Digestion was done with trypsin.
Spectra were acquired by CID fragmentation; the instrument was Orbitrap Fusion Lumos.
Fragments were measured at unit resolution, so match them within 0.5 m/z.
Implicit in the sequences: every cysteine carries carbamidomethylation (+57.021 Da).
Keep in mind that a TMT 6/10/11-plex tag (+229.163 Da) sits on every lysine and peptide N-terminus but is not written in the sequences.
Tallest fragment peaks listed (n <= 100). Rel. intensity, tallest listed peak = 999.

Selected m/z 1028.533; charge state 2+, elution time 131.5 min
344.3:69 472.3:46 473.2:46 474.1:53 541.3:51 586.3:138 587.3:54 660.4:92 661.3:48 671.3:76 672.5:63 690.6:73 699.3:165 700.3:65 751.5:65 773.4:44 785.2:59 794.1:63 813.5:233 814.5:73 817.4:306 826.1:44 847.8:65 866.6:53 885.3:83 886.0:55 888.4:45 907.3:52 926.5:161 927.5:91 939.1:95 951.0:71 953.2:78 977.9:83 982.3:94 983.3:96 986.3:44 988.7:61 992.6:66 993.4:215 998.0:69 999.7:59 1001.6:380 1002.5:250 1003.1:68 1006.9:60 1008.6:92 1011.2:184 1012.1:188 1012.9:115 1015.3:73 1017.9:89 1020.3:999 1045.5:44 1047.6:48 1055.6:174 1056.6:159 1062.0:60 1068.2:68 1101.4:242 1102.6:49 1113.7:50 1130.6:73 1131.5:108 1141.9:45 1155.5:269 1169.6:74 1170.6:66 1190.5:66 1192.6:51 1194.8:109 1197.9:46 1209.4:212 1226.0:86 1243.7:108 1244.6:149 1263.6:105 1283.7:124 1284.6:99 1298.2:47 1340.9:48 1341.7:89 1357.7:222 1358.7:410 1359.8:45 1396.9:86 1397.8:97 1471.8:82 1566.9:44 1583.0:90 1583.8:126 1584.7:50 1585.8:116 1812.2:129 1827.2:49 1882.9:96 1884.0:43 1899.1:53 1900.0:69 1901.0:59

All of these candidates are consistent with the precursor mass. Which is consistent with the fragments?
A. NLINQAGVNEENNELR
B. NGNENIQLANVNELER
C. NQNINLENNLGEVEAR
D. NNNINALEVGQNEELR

NQNINLENNLGEVEAR, option C. Match counts for b and y ions: 4 for A, 6 for B, 19 for C and 5 for D.

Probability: 99%
Labelled peaks:
- 1001.6: y_9
- 1002.5: y_9 M+1
- 813.5: b_5
- 1357.7: y_12
- 1055.6: b_7
- 699.3: b_4
- 926.5: b_6
- 586.3: b_3
- 1283.7: b_9
- 1243.7: y_11
- 1284.6: b_9 M+1
- 660.4: y_6
- 927.5: b_6 M+1
- 1396.9: b_10
- 1169.6: b_8
- 1130.6: y_10
- 814.5: b_5 M+1
- 344.3: b_1
- 1170.6: b_8 M+1
- 700.3: b_4 M+1
- 587.3: b_3 M+1
- 661.3: y_6 M+1
- 472.3: b_2
- 773.4: y_7
- 1566.9: y_14-H2O